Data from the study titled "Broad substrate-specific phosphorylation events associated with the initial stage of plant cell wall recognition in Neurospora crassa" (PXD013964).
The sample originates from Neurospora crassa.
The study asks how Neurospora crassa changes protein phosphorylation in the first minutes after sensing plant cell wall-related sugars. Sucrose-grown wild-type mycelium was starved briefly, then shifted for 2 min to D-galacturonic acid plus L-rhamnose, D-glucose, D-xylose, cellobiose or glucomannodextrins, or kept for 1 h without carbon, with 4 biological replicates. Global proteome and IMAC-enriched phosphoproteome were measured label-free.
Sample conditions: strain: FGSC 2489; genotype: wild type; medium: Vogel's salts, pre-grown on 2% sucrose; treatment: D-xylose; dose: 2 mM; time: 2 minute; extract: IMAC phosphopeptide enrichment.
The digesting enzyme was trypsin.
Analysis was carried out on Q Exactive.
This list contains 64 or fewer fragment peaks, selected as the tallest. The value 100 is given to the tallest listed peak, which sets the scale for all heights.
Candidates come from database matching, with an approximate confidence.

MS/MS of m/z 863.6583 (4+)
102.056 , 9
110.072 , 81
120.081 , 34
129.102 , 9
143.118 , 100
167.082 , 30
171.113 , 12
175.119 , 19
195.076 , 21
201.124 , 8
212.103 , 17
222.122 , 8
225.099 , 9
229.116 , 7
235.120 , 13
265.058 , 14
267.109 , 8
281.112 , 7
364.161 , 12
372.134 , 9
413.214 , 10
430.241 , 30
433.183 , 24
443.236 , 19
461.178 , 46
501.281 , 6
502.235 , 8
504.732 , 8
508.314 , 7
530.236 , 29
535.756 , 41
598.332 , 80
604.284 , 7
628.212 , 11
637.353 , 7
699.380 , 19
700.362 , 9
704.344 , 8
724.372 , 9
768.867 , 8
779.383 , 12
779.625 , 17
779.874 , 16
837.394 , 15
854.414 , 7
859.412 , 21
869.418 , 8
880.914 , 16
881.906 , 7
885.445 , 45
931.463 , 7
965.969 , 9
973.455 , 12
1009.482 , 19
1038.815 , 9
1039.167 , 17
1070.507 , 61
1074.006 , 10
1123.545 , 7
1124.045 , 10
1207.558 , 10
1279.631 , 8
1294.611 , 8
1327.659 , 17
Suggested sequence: GIPS(ph)PEHPPTIVESGLSHELSHPNC(cam)TPAPGTR
Chance of being right: 0.98
Chemical formula: C145H228N43O51PS; Precursor mass error: +0.4 ppm; Share of listed intensity explained: 68%; Backbone bonds with an ion: 20 of 31; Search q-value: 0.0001; Neutral mass: 3450.604 Da
Marked peaks: 175.119 y1, 430.241 y4, 501.281 y5, 598.332 y6, 699.380 y7, 859.412 y8, 973.455 y9, 1070.507 y10, 535.756 y10(2+), 1207.558 y11, 604.284 y11(2+), 1294.611 y12, 704.344 y13(2+), 768.867 y14(2+), 837.394 y15(2+), 880.914 y16(2+), 965.969 y18(2+), 1009.482 y19(2+), 1074.006 y20(2+), 1123.545 y21(2+), 1327.659 y25(2+), 885.445 y25(3+), 171.113 b2, 413.214 y4-NH3, 143.118 a2, 201.124 LS internal, 212.103 PN internal, 225.099 SH internal, 235.120 HP internal, 265.058 PS(ph) internal, 267.109 EH internal, 364.161 PEH internal, 372.134 PNC(cam) internal, 508.314 PPTIV internal, 628.212 PS(ph)PEH internal, 637.353 PPTIVE internal, 102.056 Imm-E, 110.072 Imm-H, 1124.045 y21(2+) iso1